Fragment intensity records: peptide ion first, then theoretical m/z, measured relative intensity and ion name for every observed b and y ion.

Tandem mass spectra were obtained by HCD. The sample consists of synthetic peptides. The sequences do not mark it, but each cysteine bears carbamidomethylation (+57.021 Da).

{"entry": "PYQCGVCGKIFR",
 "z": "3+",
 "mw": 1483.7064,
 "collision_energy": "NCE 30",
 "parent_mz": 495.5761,
 "ions": [[175.119,14,"y1"],[261.123,28,"b2"],[310.698,5,"y5^2"],[322.187,20,"y2"],[389.182,16,"b3"],[390.713,32,"y6^2"],[435.271,30,"y3"],[440.247,4,"y7^2"],[468.758,20,"y8^2"],[548.773,72,"y9^2"],[563.366,8,"y4"],[606.234,15,"b5"],[612.802,55,"y10^2"],[620.388,47,"y5"],[694.334,100,"y11^2"],[705.302,9,"b6"],[780.419,74,"y6"],[879.487,8,"y7"],[936.508,34,"y8"],[1096.539,38,"y9"]]}

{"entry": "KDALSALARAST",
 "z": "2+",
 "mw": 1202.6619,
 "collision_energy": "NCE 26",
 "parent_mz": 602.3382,
 "ions": [[120.066,3,"y1"],[207.098,3,"y2"],[244.129,33,"b2"],[315.166,16,"b3"],[428.250,33,"b4"],[434.236,10,"y4"],[463.775,10,"b9^2"],[499.293,14,"b10^2"],[505.273,26,"y5"],[515.282,11,"b5"],[542.809,35,"b11^2"],[586.320,12,"b6"],[618.357,27,"y6"],[689.394,37,"y7"],[699.404,10,"b7"],[770.441,7,"b8"],[776.426,100,"y8"],[889.510,28,"y9"],[960.547,45,"y10"],[1075.574,64,"y11"]]}

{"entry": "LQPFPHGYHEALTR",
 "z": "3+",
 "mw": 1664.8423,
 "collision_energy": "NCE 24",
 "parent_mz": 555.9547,
 "ions": [[242.150,25,"b2"],[542.270,2,"y9^2"],[590.797,31,"y10^2"],[664.331,3,"y11^2"],[712.857,100,"y12^2"],[946.474,2,"y8"],[1180.586,2,"y10"]]}

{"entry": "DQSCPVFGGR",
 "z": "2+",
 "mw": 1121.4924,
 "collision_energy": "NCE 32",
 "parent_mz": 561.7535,
 "ions": [[175.119,24,"y1"],[232.140,3,"y2"],[244.093,48,"b2"],[289.162,12,"y3"],[316.679,7,"y6^2"],[331.125,9,"b3"],[396.695,5,"y7^2"],[436.230,18,"y4"],[535.299,4,"y5"],[632.352,100,"y6"],[792.382,25,"y7"],[879.414,72,"y8"]]}

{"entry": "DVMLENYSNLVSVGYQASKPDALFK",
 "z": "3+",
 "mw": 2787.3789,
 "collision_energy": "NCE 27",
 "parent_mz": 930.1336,
 "ions": [[147.113,7,"y1"],[215.103,72,"b2"],[294.181,9,"y2"],[346.143,100,"b3"],[459.227,21,"b4"],[478.302,14,"y4"],[552.806,4,"y10^2"],[588.270,17,"b5"],[634.338,3,"y11^2"],[662.848,16,"y12^2"],[690.382,35,"y6"],[712.383,8,"y13^2"],[755.899,25,"y14^2"],[805.433,33,"y15^2"],[818.477,6,"y7"],[861.975,13,"y16^2"],[865.376,10,"b7"],[905.509,8,"y8"],[918.996,22,"y17^2"],[962.512,82,"y18^2"],[976.546,15,"y9"],[1044.044,41,"y19^2"],[1101.066,72,"y20^2"],[1104.605,11,"y10"],[1165.587,81,"y21^2"],[1179.535,4,"b10"],[1222.129,33,"y22^2"],[1267.668,9,"y11"],[1287.649,22,"y23^2"],[1324.690,36,"y12"],[1423.758,8,"y13"],[1510.790,28,"y14"],[1609.858,9,"y15"]]}